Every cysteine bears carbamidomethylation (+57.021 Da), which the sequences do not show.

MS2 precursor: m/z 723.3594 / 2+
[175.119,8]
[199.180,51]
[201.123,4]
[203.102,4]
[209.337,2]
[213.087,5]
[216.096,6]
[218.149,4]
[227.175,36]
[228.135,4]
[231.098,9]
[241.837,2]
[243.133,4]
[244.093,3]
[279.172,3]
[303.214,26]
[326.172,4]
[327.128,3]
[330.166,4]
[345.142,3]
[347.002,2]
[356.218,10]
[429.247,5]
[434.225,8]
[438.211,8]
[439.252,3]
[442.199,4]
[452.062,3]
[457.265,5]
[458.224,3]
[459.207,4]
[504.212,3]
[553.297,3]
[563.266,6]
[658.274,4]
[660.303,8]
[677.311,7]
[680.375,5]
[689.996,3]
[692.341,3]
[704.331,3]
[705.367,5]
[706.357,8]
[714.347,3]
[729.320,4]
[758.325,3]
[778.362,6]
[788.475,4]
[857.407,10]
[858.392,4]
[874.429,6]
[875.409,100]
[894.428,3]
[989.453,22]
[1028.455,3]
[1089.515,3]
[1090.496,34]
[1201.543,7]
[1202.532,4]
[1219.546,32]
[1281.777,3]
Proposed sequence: LLETNPTNESQ[+0.9840]AK
Confidence: very likely, 95%
Mods: deamidation on Q11 | Calculated mass: 1444.7046 Da | Order not fixed by the main ion series: S10-Q11, A12-K13
What each peak is: {"y2": 218.149, "y4": 434.225, "y5": 563.266, "y6": 677.311, "y7": 778.362, "y8": 875.409, "y8²⁺": 438.211, "y9": 989.453, "y10": 1090.496, "y11": 1219.546, "b2": 227.175, "b3": 356.218, "b4": 457.265, "y2-NH3": 201.123, "y3-NH3": 330.166, "y8-H2O": 857.407, "y8-NH3": 858.392, "y11-H2O": 1201.543, "b4-H2O": 439.252, "b5-H2O": 553.297, "a2": 199.180, "p-H2O²⁺": 714.347, "int ET-CO": 203.102, "int ET-H2O": 213.087, "int TN": 216.096, "int ET": 231.098, "int LE": 243.133, "int NE": 244.093, "int ETN-H2O": 327.128, "int ETN": 345.142, "int LETN": 458.224}

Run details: Source species: Nicotiana benthamiana. The sample: material: leaf; treatment: AZD-8055 (TOR inhibitor); dose: 10 µM. Cleaved with trypsin. Acquisition: HCD on Q Exactive.